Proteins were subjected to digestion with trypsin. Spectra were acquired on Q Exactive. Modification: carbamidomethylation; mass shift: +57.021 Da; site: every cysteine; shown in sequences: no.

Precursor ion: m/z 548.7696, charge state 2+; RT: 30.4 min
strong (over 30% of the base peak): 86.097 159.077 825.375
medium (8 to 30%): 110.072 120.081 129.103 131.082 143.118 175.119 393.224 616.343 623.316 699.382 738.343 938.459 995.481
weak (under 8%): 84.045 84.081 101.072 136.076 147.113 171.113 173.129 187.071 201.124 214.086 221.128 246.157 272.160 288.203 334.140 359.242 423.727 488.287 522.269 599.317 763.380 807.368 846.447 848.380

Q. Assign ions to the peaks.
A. 175.119 (y1), 246.157 (y2), 393.224 (y3), 522.269 (y4), 623.316 (y5), 738.343 (y6), 825.375 (y7), 938.459 (y8), 995.481 (y9), 159.077 (b2), 272.160 (b3), 807.368 (y7-H2O), 131.082 (a2), 143.118 (int GL-CO), 171.113 (int GL), 173.129 (int LS-CO), 201.124 (int LS), 84.045 (immonium E-H2O), 86.097 (immonium L/I), 120.081 (immonium F)

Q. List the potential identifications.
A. TGLSDTEFAR, 0.99
Further peaks fit a co-eluting peptide: DAFM[Oxidation]QEIAR, 2+, precursor 548.76. Ions: 187.071 (b2), 334.140 (b3), 359.242 (y3), 488.287 (y4), 616.343 (y5), 763.380 (y6)